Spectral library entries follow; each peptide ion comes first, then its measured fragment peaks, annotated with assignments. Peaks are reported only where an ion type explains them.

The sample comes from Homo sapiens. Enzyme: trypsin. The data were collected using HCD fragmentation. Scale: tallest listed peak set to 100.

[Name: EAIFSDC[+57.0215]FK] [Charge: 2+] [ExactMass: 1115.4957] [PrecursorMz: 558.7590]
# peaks
1. pico 102.056 intens. 9 = a1
2. pico 120.082 intens. 100 = imm F
3. pico 129.103 intens. 20 = y1-H2O
4. pico 130.087 intens. 11 = y1-NH3
5. pico 133.044 intens. 6 = imm C(cam)
6. pico 147.114 intens. 22 = y1
7. pico 173.093 intens. 34 = a2
8. pico 183.077 intens. 17 = b2-H2O
9. pico 201.088 intens. 54 = b2
10. pico 207.114 intens. 6 = int FS-CO
11. pico 235.110 intens. 5 = int FS
12. pico 276.066 intens. 2 = int DC[+57.0215]
13. pico 294.183 intens. 12 = y2
14. pico 296.161 intens. 8 = b3-H2O
15. pico 314.173 intens. 7 = b3
16. pico 350.137 intens. 3 = int FSD
17. pico 363.100 intens. 8 = int SDC[+57.0215]
18. pico 454.215 intens. 19 = y3
19. pico 510.166 intens. 6 = int FSDC[+57.0215]
20. pico 569.243 intens. 16 = y4
21. pico 656.274 intens. 80 = y5
22. pico 785.334 intens. 5 = y6-H2O
23. pico 803.344 intens. 94 = y6
24. pico 916.430 intens. 21 = y7
25. pico 987.463 intens. 5 = y8
//
Estimated confidence: confident